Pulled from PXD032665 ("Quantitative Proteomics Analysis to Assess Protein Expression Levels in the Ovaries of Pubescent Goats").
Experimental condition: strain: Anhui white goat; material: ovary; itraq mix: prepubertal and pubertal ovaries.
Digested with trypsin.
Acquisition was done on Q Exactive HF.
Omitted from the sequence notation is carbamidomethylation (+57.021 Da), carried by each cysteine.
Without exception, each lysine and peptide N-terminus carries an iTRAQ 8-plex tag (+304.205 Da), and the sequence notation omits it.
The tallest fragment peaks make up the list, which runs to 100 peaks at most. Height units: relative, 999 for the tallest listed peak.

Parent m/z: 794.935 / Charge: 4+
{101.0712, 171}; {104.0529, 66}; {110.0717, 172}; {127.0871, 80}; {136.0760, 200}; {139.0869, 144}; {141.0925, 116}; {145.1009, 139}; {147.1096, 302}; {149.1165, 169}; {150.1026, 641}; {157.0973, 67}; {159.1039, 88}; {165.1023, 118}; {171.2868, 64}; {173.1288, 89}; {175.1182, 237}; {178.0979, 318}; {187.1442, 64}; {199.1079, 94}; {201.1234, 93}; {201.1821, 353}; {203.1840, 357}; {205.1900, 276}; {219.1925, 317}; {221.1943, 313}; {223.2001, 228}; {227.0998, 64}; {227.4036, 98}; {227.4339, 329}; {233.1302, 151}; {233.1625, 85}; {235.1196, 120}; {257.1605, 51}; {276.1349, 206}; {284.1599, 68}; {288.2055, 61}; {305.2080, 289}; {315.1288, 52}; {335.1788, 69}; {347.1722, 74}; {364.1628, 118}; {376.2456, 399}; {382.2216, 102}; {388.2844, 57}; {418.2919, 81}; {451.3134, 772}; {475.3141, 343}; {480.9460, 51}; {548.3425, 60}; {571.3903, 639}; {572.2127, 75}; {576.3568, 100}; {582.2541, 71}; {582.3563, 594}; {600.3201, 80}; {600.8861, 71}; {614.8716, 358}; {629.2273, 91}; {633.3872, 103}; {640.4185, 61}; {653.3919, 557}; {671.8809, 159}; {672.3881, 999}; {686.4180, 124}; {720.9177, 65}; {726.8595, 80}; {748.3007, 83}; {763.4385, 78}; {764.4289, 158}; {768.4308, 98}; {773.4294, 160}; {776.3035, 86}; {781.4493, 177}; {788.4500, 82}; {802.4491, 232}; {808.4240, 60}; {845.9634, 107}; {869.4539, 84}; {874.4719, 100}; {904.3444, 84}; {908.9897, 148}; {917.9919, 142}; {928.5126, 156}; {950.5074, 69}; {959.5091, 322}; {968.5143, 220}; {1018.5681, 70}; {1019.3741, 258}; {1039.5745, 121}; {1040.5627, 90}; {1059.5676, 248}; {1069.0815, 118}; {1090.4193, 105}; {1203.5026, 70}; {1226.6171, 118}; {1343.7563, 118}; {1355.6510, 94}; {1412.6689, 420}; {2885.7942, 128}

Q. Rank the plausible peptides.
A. AVTGYKDPYSGSTISLFQAMK
Confidence in the match: 0.99

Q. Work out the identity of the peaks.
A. {"101.07": "imm Q", "104.05": "imm M", "136.08": "imm Y", "305.21": "whole tag", "347.17": "internal FQA", "376.25": "b1", "451.31": "y1", "475.31": "b2", "576.36": "b3", "582.36": "y2", "614.87": "b6²⁺", "633.39": "b4", "653.39": "y3", "671.88": "y9²⁺", "672.39": "b7²⁺", "720.92": "b8²⁺", "763.44": "y4-H2O", "764.43": "y4-NH3", "781.45": "y4", "802.45": "b9²⁺", "845.96": "b10²⁺", "874.47": "b11²⁺", "908.99": "b12-H2O²⁺", "917.99": "b12²⁺", "928.51": "y5", "959.51": "b13-H2O²⁺", "968.51": "b13²⁺", "1059.57": "b15-H2O²⁺", "1343.76": "b7"}

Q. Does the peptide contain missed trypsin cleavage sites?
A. The count is 1, after K6.

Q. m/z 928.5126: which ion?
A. The signal at m/z 928.5126 corresponds to y5, namely the last 5 residues (FQAMK), charge 1+.